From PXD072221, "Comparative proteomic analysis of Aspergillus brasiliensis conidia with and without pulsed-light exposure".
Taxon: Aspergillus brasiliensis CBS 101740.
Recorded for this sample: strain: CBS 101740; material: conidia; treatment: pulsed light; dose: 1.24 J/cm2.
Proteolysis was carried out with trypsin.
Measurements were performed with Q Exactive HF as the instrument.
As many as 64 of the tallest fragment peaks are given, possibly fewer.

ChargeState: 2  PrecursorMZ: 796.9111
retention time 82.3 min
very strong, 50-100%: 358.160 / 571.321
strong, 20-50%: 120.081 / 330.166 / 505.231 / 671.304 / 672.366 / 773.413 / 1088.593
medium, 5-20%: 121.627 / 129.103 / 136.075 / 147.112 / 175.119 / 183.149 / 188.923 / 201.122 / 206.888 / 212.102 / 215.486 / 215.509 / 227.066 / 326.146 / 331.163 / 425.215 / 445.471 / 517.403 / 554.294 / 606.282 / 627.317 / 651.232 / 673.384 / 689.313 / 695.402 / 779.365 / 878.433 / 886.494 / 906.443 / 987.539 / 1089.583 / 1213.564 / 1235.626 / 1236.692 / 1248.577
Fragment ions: imm(F) 120.08 | y1-H2O 129.10 | y1 147.11 | int. PN 212.10 | b2-H2O 227.07 | int. PNN 326.15 | a3 330.17 | b3 358.16 | int. PNNV 425.22 | b4 505.23 | y5-NH3 554.29 | y5 571.32 | b5 606.28 | y6 672.37 | b6-H2O 689.31 | y7 773.41 | y8 886.49 | y9 987.54 | y10 1088.59
Possible peptides:
- [+42.0106]-SDLFTTITTPNNVK (prob. 0.99)
Calculated mass: 1591.8094 Da | Explained intensity: 69% | Backbone bonds with an ion: 8 of 13 | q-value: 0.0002 | Protein's organism: Aspergillus brasiliensis | Neutral mass: 1591.808 Da | Order not fixed by the main ion series: S1-L3, P10-V13